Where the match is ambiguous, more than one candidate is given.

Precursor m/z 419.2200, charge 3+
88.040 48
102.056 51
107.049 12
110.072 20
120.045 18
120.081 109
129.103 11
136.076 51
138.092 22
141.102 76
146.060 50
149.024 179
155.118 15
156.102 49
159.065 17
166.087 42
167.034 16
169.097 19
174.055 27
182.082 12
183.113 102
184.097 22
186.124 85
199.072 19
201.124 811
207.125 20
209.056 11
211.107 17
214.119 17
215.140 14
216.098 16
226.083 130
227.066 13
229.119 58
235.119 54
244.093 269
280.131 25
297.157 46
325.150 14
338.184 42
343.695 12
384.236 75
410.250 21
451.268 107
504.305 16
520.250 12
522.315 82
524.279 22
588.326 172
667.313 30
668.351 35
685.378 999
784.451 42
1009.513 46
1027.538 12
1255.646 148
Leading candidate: DLENVPHLRY
Match probability: 99%
Formula: C56H86N16O17
Monoisotopic mass: 1254.6357 Da
Share of listed intensity explained: 73%
Cleavages seen: 7 of 9
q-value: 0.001
Protein: Prolargin (PRELP, P51888)
Location: 345-354
Organism: Homo sapiens
Neutral mass: 1254.638 Da
Annotated peaks:
88.04 → a1
102.06 → immonium E
110.07 → immonium H
136.08 → immonium Y
182.08 → y1
186.12 → NV-CO internal
201.12 → a2
207.13 → PH-CO internal
211.11 → b2-H2O
214.12 → NV internal
216.10 → EN-CO internal
226.08 → EN-H2O internal
229.12 → b2
235.12 → PH internal
244.09 → EN internal
338.18 → y2
451.27 → y3
504.31 → PHLR internal
588.33 → y4
668.35 → y5-NH3
685.38 → y5
784.45 → y6
1027.54 → y8
1255.65 → prec

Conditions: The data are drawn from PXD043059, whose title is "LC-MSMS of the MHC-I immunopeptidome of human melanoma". The sample under study is from Homo sapiens. Conditions of this sample: extract: MHC class I immunoprecipitated peptides. No protease was added before measurement. Instrument of acquisition: orbitrap.